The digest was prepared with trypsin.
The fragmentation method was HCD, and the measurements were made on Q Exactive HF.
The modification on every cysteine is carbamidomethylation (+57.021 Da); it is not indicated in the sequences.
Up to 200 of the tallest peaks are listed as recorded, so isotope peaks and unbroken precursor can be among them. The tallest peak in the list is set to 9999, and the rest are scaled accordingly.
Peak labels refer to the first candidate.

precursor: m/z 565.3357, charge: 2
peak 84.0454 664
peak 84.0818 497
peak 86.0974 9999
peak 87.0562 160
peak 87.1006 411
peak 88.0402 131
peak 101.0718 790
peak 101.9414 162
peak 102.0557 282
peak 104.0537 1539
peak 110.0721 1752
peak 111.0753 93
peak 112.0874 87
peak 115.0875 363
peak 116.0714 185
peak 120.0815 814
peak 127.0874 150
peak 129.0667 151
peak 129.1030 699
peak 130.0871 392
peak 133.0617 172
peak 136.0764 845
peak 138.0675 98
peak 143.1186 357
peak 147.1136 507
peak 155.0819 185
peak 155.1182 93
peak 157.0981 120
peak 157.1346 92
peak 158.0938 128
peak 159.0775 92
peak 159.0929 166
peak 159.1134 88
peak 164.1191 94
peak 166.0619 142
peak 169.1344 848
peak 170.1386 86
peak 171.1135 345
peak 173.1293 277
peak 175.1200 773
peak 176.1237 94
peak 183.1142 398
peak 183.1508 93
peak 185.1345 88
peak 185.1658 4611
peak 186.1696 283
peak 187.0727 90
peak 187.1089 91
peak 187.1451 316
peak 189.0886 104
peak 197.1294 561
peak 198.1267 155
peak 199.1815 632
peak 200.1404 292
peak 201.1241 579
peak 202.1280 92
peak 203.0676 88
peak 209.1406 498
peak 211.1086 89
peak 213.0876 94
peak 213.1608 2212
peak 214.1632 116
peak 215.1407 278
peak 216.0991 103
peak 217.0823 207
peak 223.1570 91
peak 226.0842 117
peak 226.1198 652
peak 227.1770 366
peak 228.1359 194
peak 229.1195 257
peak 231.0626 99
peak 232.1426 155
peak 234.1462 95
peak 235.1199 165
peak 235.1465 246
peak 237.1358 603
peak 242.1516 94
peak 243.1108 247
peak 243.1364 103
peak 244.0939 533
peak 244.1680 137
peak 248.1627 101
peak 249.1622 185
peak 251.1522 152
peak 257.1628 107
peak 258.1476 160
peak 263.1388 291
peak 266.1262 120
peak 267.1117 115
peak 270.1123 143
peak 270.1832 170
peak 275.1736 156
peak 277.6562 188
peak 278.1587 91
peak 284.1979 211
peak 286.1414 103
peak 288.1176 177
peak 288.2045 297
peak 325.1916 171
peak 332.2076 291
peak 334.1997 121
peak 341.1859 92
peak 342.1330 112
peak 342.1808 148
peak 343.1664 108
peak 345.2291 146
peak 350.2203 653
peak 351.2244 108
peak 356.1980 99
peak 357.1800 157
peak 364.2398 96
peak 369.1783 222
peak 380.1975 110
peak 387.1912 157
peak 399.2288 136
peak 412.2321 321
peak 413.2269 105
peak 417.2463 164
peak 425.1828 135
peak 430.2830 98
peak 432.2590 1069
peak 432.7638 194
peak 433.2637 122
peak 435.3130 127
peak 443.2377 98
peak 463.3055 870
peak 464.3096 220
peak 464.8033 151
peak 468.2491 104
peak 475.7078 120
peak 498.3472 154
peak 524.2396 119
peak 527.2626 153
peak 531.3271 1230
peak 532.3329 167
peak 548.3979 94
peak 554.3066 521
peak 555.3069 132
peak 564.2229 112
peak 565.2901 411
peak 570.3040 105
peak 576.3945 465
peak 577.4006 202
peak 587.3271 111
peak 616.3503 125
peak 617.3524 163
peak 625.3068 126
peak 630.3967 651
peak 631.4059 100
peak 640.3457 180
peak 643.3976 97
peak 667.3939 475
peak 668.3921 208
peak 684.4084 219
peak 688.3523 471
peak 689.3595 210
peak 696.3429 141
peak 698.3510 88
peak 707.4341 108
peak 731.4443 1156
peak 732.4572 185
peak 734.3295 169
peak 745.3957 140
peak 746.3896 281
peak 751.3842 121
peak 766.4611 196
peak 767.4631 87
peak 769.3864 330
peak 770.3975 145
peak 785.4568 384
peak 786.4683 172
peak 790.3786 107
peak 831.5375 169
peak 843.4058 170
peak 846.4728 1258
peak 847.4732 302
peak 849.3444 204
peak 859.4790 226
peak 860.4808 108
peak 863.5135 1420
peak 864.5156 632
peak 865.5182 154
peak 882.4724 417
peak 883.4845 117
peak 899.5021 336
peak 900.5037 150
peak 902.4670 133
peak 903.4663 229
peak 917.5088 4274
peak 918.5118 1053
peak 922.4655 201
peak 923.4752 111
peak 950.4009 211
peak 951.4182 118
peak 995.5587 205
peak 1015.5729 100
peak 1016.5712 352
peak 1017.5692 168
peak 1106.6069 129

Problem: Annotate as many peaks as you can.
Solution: 175.1200 [y1 +R], 232.1426 [y2 +G], 345.2291 [y3 +L], 432.2590 [y4 +S], 531.3271 [y5 +V], 630.3967 [y6 +V], 731.4443 [y7 +T], 846.4728 [y8 +D], 917.5088 [y9 +A], 1016.5712 [y10 +V], 213.1608 [b2 +LV], 284.1979 [b3 +A], 399.2288 [b4 +D], 158.0938 [y1-NH3], 257.1628 [y5-H2O(2+)], 899.5021 [y9-H2O], 185.1658 [a2], 143.1186 [internal VA-CO], 159.0775 [internal AD-CO], 159.1134 [internal VS-CO], 171.1135 [internal VA], 173.1293 [internal TV-CO], 183.1142 [internal TV-H2O], 187.0727 [internal AD], 187.1089 [internal VS], 189.0886 [internal DT-CO], 201.1241 [internal TV], 217.0823 [internal DT], 258.1476 [internal SLG], 286.1414 [internal VAD], 387.1912 [internal VADT], 86.0974 [L/I immonium], 88.0402 [D immonium], 112.0874 [R-NH3 immonium], 87.1006 [L/I immonium+i], 176.1237 [y1+i], 186.1696 [a2+i], 202.1280 [internal TV+i], 214.1632 [b2+i], 433.2637 [y4+i], 532.3329 [y5+i], 631.4059 [y6+i], 847.4732 [y8+i], 900.5037 [y9-H2O+i], 918.5118 [y9+i], 1017.5692 [y10+i]

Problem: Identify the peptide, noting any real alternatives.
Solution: LVADTVVSLGR (secure)

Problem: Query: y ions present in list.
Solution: y1, y2, y3, y4, y5, y6, y7, y8, y9 and y10.

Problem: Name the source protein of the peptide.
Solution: Pentraxin-related protein PTX3 (PTX3, A0A3Q2LN10), residues 266 to 276.